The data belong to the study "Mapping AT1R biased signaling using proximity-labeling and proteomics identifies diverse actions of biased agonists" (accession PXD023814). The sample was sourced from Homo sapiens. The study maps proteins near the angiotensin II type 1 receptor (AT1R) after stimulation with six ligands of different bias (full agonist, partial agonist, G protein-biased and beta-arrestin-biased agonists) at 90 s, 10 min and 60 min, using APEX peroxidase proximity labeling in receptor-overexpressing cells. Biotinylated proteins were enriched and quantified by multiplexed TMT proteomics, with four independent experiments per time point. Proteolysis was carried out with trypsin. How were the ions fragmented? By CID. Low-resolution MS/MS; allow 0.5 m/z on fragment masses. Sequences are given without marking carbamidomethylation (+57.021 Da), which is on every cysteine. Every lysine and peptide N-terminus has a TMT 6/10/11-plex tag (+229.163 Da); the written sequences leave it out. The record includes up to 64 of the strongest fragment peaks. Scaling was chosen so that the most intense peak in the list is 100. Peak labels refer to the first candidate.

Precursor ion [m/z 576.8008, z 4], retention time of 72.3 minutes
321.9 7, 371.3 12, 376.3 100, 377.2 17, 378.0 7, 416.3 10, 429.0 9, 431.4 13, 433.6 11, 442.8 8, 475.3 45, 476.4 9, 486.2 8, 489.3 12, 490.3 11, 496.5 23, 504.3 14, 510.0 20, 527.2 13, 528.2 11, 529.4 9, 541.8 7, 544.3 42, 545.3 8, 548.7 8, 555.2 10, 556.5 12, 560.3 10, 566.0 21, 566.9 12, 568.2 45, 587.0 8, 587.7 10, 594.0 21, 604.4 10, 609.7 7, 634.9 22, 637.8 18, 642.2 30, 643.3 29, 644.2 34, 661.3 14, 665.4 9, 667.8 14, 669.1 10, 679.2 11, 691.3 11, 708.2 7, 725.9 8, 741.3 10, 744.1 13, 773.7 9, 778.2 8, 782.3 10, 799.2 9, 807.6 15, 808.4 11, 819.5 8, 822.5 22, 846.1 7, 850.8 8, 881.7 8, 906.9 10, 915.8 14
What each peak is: y1 +K 376.3, y2 +V 475.3, y3 +E 604.4, y4 +G 661.3, y9²⁺ 609.7, y12²⁺ +DDD 782.3, b1 +W 416.3, b3 +PE 642.2, b4 +V 741.3, b6²⁺ +DD 486.2, b9²⁺ +DSI 644.2, b10²⁺ +E 708.2, b12²⁺ +DL 822.5, b13²⁺ +G 850.8, y1+i 377.2, y2+i 476.4
ID: WPEVDDDSIEDLGEVK
Confidence in the match: firm
Chemical formula: C96[13C]8H160N20[15N]2O36
Monoisotopic mass: 2303.1575 Da
Backbone bonds with an ion: 11 of 15
Protein match: Density-regulated protein (DENR, O43583)
Taxon: Homo sapiens
Precursor neutral mass: 2303.174 Da
Order not shown by the fragments: P2-E3, S8-I9, D11-L12